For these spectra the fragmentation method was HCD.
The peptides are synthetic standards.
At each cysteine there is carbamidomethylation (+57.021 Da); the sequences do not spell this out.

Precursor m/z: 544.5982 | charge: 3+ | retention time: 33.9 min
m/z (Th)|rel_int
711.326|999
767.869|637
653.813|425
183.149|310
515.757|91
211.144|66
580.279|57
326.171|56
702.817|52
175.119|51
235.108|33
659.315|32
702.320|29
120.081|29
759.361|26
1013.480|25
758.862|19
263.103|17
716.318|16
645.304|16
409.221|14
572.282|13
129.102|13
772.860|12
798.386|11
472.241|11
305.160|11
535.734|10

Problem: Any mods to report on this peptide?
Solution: No.

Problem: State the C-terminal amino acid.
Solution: R (arginine).

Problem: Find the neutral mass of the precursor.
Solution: 1630.773 Da; that is (m/z − 1.00728) times 3.

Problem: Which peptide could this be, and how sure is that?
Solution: {"PLDFESQRSYSFR": 0.99}

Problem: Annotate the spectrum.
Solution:
175.119,y1
409.221,y3
572.282,y4
659.315,y5
472.241,y7++
515.757,y8++
580.279,y9++
653.813,y10++
711.326,y11++
767.869,y12++
211.144,b2
326.171,b3
305.160,y2-NH3
798.386,y6-NH3
1013.480,y8-NH3
645.304,y10-NH3++
702.320,y11-H2O++
702.817,y11-NH3++
758.862,y12-H2O++
759.361,y12-NH3++
183.149,a2
235.108,internal SF
263.103,internal DF
120.081,imm. F

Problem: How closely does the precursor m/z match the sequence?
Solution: Error -0.7 ppm vs. calculated m/z 544.5986.

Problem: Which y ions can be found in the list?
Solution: y1, y3, y4, y5, y7, y8, y9, y10, y11 and y12.

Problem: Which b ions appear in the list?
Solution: b2 and b3.

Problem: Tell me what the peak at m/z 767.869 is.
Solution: The peak at m/z 767.869 is the ion y12++, which here means the last 12 residues (LDFESQRSYSFR), charge 2+.